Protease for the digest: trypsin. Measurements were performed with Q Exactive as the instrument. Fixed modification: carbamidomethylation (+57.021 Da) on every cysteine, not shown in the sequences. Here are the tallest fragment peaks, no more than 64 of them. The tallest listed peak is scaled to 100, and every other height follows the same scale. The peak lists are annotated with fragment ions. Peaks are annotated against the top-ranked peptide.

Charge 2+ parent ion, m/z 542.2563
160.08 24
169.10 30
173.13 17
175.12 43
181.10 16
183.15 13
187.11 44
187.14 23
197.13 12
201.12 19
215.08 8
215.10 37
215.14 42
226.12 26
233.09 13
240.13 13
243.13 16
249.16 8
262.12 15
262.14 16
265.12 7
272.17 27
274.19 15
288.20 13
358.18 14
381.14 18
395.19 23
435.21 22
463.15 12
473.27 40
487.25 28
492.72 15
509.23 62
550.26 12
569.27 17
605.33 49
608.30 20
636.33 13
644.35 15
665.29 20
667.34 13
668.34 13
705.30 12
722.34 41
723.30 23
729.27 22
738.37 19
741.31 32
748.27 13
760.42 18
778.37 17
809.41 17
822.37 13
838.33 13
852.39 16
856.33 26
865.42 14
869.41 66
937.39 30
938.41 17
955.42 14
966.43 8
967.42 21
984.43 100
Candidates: not identified
Precursor neutral mass: 1082.498 Da